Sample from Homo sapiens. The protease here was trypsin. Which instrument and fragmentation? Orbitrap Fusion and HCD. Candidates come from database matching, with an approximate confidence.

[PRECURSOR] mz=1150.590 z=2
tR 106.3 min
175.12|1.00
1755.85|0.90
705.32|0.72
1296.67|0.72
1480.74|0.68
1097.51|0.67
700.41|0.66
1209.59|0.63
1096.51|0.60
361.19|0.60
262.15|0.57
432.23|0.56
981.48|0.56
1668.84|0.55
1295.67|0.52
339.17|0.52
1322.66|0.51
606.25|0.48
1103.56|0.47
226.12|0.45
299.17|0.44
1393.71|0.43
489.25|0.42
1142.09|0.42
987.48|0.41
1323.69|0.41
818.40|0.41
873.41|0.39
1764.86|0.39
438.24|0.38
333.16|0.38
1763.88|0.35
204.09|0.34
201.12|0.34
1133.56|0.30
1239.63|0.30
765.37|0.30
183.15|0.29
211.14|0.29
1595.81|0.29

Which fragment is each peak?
[(201.12, "int. LS"), (299.17, "int. NAL"), (333.16, "int. FNA"), (361.19, "b3"), (432.23, "b4"), (489.25, "y4"), (705.32, "y6"), (818.40, "y7"), (981.48, "y8"), (1096.51, "y9"), (1097.51, "y9 13C"), (1142.09, "precursor-17^2"), (1209.59, "y10"), (1322.66, "y11"), (1393.71, "y12"), (1480.74, "y13"), (1668.84, "y15"), (1755.85, "y16")]

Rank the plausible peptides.
VFNALSSTSAIIDYLTDHYGI
How sure: 99%